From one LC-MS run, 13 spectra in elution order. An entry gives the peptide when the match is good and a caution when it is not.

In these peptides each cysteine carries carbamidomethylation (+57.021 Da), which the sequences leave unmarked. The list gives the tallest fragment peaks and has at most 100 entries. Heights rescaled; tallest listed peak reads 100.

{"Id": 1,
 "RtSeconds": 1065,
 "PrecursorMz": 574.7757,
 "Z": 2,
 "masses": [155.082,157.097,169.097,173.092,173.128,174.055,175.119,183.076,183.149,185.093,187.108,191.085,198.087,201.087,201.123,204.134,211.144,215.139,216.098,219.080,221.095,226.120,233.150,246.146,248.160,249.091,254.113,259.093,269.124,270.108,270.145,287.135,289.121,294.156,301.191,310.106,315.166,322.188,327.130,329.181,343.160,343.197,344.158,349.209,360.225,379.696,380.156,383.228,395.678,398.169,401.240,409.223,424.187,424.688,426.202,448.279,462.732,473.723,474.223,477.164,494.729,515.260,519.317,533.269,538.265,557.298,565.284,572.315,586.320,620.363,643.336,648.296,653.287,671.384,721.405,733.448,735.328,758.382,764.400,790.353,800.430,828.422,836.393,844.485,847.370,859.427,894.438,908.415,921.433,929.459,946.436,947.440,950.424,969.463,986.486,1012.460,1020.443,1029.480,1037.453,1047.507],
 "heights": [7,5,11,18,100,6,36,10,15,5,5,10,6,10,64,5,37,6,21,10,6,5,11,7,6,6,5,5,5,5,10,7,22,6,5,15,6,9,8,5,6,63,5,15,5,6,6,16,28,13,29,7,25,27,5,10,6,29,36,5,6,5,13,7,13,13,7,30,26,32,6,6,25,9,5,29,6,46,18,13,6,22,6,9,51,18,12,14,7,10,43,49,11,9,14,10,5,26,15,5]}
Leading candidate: SMEEVPVNSR picked at isotope +1 (60%)
Labelled peaks:
y(1)	175.119
a(2)	191.085
b(2)	219.080
b(4)	477.164
y(5)	572.315
y(6)	671.384
y(7)	800.430
y(8)	929.459

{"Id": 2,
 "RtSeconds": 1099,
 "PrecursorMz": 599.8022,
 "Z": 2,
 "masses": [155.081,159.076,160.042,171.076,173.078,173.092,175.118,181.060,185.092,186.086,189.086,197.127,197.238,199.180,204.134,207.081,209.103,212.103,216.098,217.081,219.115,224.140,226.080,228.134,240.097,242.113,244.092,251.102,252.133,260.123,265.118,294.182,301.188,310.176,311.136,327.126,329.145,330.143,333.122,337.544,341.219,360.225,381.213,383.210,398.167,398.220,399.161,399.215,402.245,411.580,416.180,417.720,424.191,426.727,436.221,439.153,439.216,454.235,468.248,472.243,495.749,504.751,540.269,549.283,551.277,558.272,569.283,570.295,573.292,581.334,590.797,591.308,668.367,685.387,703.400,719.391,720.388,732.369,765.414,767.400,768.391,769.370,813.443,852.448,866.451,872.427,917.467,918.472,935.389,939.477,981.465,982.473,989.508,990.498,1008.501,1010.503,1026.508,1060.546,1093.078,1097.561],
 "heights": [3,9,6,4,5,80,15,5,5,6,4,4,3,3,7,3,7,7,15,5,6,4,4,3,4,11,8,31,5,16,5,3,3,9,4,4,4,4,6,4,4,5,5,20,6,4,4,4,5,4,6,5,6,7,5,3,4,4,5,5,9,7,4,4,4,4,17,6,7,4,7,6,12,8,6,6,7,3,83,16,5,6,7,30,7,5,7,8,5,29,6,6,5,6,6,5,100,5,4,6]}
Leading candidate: TASSSPVTSSFK (75%)
Labelled peaks:
b(2)-H2O	155.081
internal AS	159.076
internal TS-H2O	171.076
b(2)	173.092
internal SP	185.092
internal TS	189.086
internal PV	197.127
b(3)-H2O	242.113
b(3)	260.123
y(2)	294.182
b(4)-H2O	329.145
y(3)	381.213
y(7)++	383.210
b(5)-H2O	416.180
y(8)-H2O++	417.720
y(8)++	426.727
y(4)	468.248
internal PVTSS	472.243
y(10)-H2O++	504.751
y(11)-H2O++	540.269
y(11)++	549.283
y(5)-H2O	551.277
prec-H2O++	590.797
y(6)	668.367
y(7)	765.414
y(8)	852.448
y(9)	939.477
y(10)-H2O	1008.501
y(10)	1026.508
y(11)	1097.561

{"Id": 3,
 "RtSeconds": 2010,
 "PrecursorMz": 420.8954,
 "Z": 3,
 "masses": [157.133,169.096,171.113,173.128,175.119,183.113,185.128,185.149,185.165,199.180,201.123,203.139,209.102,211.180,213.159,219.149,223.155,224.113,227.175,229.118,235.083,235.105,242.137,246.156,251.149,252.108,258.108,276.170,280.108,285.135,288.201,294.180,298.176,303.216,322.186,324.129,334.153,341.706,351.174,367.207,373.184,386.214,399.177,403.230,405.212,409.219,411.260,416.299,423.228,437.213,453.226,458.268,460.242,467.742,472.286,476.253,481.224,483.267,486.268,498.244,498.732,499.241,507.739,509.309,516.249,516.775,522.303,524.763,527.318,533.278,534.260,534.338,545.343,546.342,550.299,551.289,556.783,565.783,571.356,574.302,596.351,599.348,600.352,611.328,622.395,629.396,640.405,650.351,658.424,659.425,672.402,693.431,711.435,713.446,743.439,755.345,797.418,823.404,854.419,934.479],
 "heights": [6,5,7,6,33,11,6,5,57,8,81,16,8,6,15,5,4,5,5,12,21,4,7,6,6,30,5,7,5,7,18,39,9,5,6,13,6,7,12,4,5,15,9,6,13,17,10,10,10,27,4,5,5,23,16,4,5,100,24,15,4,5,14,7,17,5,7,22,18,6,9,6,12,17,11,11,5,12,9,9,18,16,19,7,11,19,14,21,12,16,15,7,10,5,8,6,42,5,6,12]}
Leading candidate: no reliable match

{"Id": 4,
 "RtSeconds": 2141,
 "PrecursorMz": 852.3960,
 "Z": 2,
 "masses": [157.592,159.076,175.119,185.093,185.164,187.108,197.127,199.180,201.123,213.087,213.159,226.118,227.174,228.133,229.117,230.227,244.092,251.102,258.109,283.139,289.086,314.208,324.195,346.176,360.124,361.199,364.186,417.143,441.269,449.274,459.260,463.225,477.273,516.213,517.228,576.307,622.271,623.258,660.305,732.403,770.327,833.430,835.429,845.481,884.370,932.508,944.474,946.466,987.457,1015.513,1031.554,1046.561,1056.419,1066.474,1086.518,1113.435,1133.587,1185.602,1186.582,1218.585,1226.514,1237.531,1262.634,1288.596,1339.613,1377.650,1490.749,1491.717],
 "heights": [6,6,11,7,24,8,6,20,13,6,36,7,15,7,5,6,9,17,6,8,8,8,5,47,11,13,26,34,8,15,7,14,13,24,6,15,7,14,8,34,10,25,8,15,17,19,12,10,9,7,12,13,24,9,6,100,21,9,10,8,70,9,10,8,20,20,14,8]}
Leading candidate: YSIIIGGDNFGCGSSR picked at isotope +1 (50%); YSLIIGGDNFGCGSSR picked at isotope +1 (50%)
Labelled peaks (best match):
y(1)	175.119
internal IGG	228.133
b(2)	251.102
internal SII	314.208
b(3)-H2O	346.176
b(3)	364.186
a(4)	449.274
b(4)-H2O	459.260
b(4)	477.273
y(6)	623.258
y(7)	770.327
y(8)	884.370
y(10)	1056.419
y(11)	1113.435
y(12)	1226.514
y(13)	1339.613

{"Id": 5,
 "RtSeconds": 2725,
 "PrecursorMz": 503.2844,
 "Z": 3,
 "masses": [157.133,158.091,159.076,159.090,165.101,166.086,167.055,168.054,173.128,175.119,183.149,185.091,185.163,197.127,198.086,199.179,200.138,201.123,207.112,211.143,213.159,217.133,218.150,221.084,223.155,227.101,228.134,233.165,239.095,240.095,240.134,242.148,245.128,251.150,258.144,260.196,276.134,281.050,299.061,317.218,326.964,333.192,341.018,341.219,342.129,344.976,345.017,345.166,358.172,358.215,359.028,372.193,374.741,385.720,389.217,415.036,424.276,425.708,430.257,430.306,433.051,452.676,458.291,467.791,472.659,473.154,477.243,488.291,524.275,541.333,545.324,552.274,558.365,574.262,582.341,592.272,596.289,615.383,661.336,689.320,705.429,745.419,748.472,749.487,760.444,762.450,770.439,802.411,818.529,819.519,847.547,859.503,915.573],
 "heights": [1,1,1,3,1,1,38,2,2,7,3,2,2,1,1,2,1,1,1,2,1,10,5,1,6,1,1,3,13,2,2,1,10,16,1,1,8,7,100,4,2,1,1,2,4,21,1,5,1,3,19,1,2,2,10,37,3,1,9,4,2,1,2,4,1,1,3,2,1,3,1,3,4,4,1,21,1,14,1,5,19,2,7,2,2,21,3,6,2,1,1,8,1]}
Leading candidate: HLPEDPLFQLVAK picked at isotope +1 (99%)
Elemental formula: C71H111N17O19
Theoretical neutral mass: 1505.8242 Da
Labelled peaks:
y(2)-H2O	200.138
y(2)-NH3	201.123
y(2)	218.150
a(2)	223.155
b(2)	251.150
y(3)	317.218
internal QLV	341.219
internal PED	342.129
b(6)++	345.166
internal PLF	358.215
internal LFQ	389.217
y(4)	430.306
y(8)++	458.291
b(4)	477.243
y(5)-NH3	541.333
y(5)	558.365
b(5)-H2O	574.262
b(5)	592.272
b(6)	689.320
y(6)	705.429
b(7)	802.411
y(7)	818.529
y(8)	915.573

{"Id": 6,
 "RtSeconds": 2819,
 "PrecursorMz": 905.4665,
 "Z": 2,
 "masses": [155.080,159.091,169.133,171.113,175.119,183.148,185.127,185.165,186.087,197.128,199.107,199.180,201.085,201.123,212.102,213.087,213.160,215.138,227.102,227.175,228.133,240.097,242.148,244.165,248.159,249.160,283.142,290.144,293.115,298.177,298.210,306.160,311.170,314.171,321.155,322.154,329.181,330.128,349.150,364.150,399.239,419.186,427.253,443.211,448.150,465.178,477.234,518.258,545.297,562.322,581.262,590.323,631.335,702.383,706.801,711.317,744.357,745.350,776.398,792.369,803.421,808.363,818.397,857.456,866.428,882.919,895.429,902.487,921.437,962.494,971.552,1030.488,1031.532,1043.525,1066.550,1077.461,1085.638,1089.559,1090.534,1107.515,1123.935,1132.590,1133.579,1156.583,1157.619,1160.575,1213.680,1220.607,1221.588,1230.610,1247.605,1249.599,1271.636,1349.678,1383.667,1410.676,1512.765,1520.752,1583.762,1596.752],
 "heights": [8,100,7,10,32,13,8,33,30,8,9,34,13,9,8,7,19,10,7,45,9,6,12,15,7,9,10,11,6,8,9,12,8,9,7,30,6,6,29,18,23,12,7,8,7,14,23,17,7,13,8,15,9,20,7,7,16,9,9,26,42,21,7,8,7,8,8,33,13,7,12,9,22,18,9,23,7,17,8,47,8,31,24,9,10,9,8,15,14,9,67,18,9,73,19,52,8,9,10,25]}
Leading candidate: LVWYDTEVTAIVEDR picked at isotope +1 (90%)
Elemental formula: C82H125N19O27
Theoretical neutral mass: 1807.8992 Da
Labelled peaks:
imm(W)	159.091
y(1)	175.119
a(2)	185.165
b(2)	213.160
y(2)	290.144
b(3)	399.239
y(3)	419.186
internal WYD	465.178
y(4)	518.258
y(5)	631.335
y(6)	702.383
y(7)	803.421
y(8)	902.487
y(9)	1031.532
b(9)	1107.515
y(10)	1132.590
b(10)-H2O	1160.575
y(11)	1247.605
y(12)	1410.676
y(13)	1596.752

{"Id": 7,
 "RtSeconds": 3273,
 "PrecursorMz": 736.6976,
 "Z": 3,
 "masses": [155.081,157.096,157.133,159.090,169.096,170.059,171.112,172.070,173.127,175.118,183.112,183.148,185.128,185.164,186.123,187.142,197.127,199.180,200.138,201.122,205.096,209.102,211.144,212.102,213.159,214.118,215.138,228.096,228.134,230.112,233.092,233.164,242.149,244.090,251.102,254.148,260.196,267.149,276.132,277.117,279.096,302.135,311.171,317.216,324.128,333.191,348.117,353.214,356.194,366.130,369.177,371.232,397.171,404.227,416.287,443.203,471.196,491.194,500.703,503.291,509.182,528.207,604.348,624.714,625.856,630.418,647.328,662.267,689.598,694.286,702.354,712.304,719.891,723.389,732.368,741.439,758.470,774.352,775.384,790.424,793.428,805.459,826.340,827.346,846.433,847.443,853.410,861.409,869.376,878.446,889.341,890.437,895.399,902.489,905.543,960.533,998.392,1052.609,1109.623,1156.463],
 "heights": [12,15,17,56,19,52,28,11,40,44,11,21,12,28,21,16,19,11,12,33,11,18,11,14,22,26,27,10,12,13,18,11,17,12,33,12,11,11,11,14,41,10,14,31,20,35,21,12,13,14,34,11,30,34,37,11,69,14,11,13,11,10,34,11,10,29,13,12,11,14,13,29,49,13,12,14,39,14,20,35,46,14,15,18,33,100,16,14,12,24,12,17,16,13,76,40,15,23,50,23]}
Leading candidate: HADFPGSNN[+0.9840]GTGFFQTIVGLK (98%)
Elemental formula: C100H146N26O31
Theoretical neutral mass: 2207.0647 Da
Labelled peaks:
b(2)	209.102
y(2)	260.196
y(3)	317.216
b(3)	324.128
y(7)-NH3++	371.232
y(4)	416.287
a(4)	443.203
b(4)	471.196
b(10)-NH3++	491.194
y(6)	630.418
b(7)-H2O	694.286
b(7)	712.304
y(7)-NH3	741.439
y(7)	758.470
b(8)	826.340
y(8)	905.543
b(10)	998.392
y(9)	1052.609
y(10)	1109.623
b(12)	1156.463

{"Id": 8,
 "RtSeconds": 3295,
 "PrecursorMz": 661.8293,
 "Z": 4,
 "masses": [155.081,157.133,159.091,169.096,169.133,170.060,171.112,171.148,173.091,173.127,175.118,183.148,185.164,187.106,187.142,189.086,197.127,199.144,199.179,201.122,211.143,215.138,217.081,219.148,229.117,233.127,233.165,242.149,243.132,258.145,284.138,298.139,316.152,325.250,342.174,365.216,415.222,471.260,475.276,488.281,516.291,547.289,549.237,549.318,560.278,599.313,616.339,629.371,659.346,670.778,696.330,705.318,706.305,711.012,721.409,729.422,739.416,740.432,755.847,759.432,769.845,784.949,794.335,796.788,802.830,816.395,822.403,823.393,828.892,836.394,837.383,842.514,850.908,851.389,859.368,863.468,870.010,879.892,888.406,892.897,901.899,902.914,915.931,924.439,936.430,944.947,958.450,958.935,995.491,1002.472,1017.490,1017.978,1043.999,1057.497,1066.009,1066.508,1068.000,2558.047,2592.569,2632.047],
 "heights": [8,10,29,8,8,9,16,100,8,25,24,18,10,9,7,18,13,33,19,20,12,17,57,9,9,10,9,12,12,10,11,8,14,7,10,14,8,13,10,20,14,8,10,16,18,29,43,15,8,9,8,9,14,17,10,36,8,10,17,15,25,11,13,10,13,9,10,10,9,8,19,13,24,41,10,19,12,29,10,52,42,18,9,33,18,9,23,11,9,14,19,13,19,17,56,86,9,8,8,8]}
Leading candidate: VVSEVPWFGIEQEYTLLQQNVK with a calcium ion in place of two protons (+37.947 Da); the site is not settled (90%)
Labelled peaks:
imm(W)	159.091
a(2)	171.148
b(2)	199.144
internal VSE-H2O	298.139
internal VSE	316.152
internal QNV	342.174
y(6)++	365.216
b(4)	415.222
y(4)-NH3	471.260
y(4)	488.281
y(5)-NH3	599.313
y(5)	616.339
y(6)	729.422
y(13)++	822.403
y(7)	842.514
y(14)++	850.908
y(15)-NH3++	915.931
y(15)++	924.439
y(16)++	1017.490
y(17)-NH3++	1057.497
y(17)++	1066.009
y(17)++ 13C	1066.508

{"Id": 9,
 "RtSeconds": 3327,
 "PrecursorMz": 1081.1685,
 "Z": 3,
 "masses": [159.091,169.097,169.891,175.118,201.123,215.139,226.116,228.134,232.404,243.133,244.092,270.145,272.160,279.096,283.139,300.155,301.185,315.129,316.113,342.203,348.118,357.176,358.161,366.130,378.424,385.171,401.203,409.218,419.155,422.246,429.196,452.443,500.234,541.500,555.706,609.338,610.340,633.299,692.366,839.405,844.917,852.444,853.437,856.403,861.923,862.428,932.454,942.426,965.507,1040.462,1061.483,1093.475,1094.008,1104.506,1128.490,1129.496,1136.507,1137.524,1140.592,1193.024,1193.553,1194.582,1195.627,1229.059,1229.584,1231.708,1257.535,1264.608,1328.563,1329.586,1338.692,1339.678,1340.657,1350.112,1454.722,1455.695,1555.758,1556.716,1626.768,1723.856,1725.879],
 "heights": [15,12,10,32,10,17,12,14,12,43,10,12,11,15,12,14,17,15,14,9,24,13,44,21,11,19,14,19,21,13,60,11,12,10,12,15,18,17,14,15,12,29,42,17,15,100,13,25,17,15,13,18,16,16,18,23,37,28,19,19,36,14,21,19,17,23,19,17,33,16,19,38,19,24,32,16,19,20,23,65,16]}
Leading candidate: IEDAIDQAISWLDSNQLAEADEFEDKM[+15.9949]K picked at isotope +1 (85%)
Elemental formula: C139H214N34O53S
Theoretical neutral mass: 3239.4816 Da
Labelled peaks:
imm(W)	159.091
a(2)	215.139
b(2)	243.133
internal AIS	272.160
internal DAI	300.155
internal DQA	315.129
internal EDA	316.113
internal IDQ	357.176
b(3)	358.161
a(4)	401.203
y(3)	422.246
b(4)	429.196
b(8)	856.403
y(7)	942.426
y(19)-CH4SO++	1104.506
y(9)	1128.490
y(9) 13C	1129.496
y(19)++	1136.507
y(10)	1257.535
y(11)	1328.563
y(23)++	1350.112

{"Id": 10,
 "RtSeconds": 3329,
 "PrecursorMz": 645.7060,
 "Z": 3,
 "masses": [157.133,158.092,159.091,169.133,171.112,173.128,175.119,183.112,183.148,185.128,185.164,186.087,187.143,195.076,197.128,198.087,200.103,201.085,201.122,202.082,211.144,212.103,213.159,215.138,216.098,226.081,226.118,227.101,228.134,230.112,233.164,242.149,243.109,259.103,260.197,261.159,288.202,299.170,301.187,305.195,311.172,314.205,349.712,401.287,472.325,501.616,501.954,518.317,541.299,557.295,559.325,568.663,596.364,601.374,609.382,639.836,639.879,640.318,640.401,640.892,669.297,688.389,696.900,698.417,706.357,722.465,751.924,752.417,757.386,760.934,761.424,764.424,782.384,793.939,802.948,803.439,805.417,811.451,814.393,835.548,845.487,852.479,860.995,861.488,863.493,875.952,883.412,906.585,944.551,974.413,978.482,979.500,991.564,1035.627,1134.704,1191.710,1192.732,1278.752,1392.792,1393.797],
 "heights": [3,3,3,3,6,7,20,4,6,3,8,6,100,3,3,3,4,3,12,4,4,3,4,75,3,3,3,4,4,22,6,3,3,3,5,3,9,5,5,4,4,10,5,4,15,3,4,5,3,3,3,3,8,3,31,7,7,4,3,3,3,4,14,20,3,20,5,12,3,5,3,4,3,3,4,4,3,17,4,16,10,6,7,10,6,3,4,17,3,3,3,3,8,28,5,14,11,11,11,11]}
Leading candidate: LPESLSNLENLHALLLR picked at isotope +3 (95%)
Elemental formula: C86H146N24O26
Theoretical neutral mass: 1931.0840 Da
Labelled peaks:
y(1)-NH3	158.092
y(1)	175.119
a(2)	183.148
b(2)	211.144
y(2)	288.202
y(3)	401.287
y(10)++	596.364
y(12)-NH3++	688.389
y(12)++	696.900
y(6)	722.465
y(7)	835.548
y(15)-H2O++	852.479
y(15)++	861.488
y(10)	1191.710
y(12)	1392.792
y(12) 13C	1393.797

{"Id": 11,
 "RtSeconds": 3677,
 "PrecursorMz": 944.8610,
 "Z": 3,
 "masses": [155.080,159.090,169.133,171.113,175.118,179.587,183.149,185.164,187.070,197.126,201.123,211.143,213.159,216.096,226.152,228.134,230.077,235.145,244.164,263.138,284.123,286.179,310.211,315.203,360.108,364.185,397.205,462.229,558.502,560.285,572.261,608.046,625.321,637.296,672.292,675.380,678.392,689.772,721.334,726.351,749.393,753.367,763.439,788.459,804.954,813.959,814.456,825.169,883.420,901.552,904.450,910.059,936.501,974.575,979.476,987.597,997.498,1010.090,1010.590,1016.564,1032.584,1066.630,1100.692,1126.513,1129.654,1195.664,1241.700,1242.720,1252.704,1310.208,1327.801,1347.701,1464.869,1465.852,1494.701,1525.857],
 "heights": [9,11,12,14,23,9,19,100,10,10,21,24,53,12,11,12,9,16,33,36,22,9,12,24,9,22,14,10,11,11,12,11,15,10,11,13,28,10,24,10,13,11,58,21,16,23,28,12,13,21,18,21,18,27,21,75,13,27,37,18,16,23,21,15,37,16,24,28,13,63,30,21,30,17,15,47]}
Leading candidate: LVDDEQLAELVAAHGAVIPLVGLLYGR picked at isotope +1 (99%)
Elemental formula: C129H211N33O38
Theoretical neutral mass: 2830.5593 Da
Labelled peaks:
y(1)	175.118
a(2)	185.164
b(2)	213.159
internal GAV	228.134
internal VIP	310.211
b(5)	572.261
y(6)	678.392
y(18)-NH3++	901.552
y(18)++	910.059
y(19)++	974.575
y(9)	987.597
y(20)++	1010.090
y(20)++ 13C	1010.590
y(21)++	1066.630
y(10)	1100.692
y(24)++	1252.704
y(25)++	1310.208
y(13)	1327.801
y(14)	1464.869

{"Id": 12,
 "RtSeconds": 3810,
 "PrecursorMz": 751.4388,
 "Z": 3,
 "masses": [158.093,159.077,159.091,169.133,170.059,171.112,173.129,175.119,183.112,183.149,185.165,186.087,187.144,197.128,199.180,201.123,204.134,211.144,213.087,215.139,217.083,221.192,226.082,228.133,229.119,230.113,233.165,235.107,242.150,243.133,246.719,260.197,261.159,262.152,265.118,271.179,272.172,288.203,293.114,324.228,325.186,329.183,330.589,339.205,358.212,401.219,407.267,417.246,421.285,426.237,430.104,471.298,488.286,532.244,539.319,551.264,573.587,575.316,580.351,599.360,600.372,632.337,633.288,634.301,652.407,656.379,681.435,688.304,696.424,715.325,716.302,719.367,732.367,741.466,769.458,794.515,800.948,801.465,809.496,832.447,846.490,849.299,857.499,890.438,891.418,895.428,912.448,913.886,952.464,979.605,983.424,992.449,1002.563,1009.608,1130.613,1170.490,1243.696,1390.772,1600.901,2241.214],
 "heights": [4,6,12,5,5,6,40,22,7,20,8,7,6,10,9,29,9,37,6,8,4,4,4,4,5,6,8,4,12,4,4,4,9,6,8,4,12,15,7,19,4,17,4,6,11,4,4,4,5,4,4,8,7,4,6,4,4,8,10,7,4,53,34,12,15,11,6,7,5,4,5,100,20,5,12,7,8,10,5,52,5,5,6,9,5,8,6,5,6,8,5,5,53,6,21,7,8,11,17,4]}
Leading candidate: unknown

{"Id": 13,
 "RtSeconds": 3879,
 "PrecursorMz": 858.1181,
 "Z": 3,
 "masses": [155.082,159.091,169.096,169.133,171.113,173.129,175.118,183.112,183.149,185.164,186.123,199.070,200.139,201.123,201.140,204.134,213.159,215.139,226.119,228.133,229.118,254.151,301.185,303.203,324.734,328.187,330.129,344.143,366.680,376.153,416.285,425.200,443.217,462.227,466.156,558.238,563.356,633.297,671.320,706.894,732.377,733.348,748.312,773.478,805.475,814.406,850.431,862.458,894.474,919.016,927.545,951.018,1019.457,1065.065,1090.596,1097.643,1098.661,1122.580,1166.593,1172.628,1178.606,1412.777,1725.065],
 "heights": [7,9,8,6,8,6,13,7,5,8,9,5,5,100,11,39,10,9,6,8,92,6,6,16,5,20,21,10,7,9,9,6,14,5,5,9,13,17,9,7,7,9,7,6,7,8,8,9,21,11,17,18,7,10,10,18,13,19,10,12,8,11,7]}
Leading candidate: DLVDDLLDM[+15.9949]LDSLGIHQVFLVGK picked at isotope +1 (99%)
Elemental formula: C115H187N27O37S
Theoretical neutral mass: 2570.3302 Da
Labelled peaks:
internal LG	171.113
internal LV-CO	185.164
y(2)-H2O	186.123
internal QV-CO	200.139
a(2)	201.123
y(2)	204.134
internal LV	213.159
internal QV	228.133
b(2)	229.118
y(3)	303.203
b(3)	328.187
internal VDD	330.129
internal DDL	344.143
internal LDM[+15.9949]	376.153
y(4)	416.285
b(4)-H2O	425.200
b(4)	443.217
b(5)	558.238
y(5)	563.356
b(6)	671.320
y(13)++	706.894
y(16)++	894.474
y(17)-CH4SO++	919.016
y(8)	927.545
y(17)++	951.018
y(19)++	1065.065
y(10)	1097.643
y(20)++	1122.580
y(13)	1412.777

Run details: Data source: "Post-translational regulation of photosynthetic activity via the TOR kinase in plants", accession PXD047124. The sample was taken from Nicotiana benthamiana. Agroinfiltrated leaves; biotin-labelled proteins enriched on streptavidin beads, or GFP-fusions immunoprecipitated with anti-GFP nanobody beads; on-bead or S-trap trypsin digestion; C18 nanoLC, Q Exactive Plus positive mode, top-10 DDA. The sample: material: leaf; treatment: biotin labelling; time: 30 min; extract: streptavidin enrichment of biotinylated proteins. Cleavage enzyme: trypsin. Fragment ions were generated by HCD.